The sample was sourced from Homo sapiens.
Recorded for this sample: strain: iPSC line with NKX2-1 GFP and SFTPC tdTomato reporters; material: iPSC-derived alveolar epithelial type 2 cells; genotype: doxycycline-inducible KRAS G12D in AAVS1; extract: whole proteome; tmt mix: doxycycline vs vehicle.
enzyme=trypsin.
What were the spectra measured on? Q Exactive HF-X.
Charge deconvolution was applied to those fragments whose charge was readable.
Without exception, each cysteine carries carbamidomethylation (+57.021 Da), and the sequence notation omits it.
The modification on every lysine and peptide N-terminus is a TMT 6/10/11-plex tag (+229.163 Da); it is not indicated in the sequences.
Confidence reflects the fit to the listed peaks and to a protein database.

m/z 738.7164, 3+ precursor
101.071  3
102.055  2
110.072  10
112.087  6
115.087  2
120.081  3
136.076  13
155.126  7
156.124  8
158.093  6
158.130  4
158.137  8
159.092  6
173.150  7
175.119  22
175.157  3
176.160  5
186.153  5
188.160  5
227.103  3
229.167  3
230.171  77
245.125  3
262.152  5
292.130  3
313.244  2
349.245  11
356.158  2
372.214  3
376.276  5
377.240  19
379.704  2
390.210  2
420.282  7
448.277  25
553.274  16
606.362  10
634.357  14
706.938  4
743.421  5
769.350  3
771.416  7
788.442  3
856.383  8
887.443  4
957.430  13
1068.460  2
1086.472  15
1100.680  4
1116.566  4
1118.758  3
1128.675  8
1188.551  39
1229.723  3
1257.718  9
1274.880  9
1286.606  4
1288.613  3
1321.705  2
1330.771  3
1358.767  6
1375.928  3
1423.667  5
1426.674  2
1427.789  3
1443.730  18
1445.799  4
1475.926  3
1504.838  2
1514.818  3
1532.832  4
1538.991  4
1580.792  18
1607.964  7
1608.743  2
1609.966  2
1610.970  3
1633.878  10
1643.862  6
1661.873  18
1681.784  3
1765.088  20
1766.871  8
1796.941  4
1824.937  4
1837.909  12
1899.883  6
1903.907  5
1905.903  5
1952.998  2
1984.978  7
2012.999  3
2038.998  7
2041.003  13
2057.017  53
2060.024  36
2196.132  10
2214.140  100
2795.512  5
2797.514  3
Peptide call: FAWHKETSSEYQSR, probability 0.99
PTMs: only the fixed ones; Molecular formula: C94[13C]8H150N24[15N]2O29; Bonds covered: 13 of 13; From protein: Histamine N-methyltransferase (HNMT, P50135); Residues: 113-126; Taxon: Homo sapiens; Order not shown by the fragments: none
Peak assignments:
p	2214.140
tag ion	230.171
b_2	448.277
y_1	175.119
b_1	377.240
y_10	1443.730
b_10	1661.873
y_11	1580.792
y_4	553.274
y_9	1086.472
b_3	634.357
y_8	957.430
imm(Y)	136.076
y_13	1837.909
a_1	349.245
a_10	1633.878
imm(H)	110.072
a_3	606.362
b_6	1257.718
y_12	1766.871
b_5	1128.675
y_7	856.383
b_4	771.416
a_2	420.282
imm(W)	159.092
y_1-NH3	158.093
b_7	1358.767
b_10-H2O	1643.862
imm(R-NH3)	112.087
y_2	262.152
a_4	743.421
a_11	1796.941
a_5	1100.680
b_11	1824.937
b_8	1445.799
b_9	1532.832
y_2-NH3	245.125
a_6	1229.723
y_6	769.350
imm(Q)	101.071
b_9-H2O	1514.818
b_8-H2O	1427.789
a_7	1330.771
imm(F)	120.081
b_12	1952.998
a_9	1504.838
y_3	390.210
imm(E)	102.055
y_9-H2O	1068.460